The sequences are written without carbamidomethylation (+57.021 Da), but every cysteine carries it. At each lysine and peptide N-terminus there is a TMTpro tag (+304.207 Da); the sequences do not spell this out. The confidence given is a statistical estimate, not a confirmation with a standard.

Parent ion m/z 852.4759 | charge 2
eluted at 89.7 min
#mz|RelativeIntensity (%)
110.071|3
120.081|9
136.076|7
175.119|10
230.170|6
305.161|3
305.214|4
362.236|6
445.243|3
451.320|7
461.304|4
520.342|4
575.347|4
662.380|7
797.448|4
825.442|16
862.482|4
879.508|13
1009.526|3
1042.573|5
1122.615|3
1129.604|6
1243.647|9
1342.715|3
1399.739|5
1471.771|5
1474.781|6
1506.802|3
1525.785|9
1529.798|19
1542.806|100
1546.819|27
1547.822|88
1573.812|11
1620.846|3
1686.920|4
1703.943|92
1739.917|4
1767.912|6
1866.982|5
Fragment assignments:
175.119	y1 +R
879.508	y7
1042.573	y8 +Y
1129.604	y9 +S
1243.647	y10 +N
1342.715	y11 +V
362.236	b1 +G
461.304	b2 +V
575.347	b3 +N
662.380	b4 +S
825.442	b5 +Y
1009.526	b7 +PS
1122.615	b8 +L
305.161	y2-NH3
862.482	y7-NH3
797.448	a5
1703.943	precursor
445.243	internal PSLF
120.081	Imm-F
136.076	Imm-Y
305.214	intact tag
Possible sequences: {"GVNSYPSLFIFR": 0.99}
PTMs: only the fixed ones; Calculated monoisotopic mass: 1702.9367 Da; Matched intensity: 41%; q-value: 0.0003; Source protein: DnaJ homolog subfamily C member 10 (Dnajc10, Q498R3); Position in protein: 197-208; Species: Rattus norvegicus; Observed mass: 1702.937 Da
Probable second peptide in the scan: SGPFGQIFRPDNFVFGQSGAGNNWAK (4+), giving y1 451.320, b11 1506.802, b12 1620.846, b13 1767.912, b14 1866.982

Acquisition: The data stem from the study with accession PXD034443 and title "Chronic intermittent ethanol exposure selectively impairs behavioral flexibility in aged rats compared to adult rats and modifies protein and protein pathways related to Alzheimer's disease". The material is from Rattus norvegicus. Sample details: material: hippocampus; time: young adult (8 weeks old at start); tmt mix: ethanol gavage and water gavage rats; fraction: 20. Enzyme: trypsin. Run on Q Exactive HF.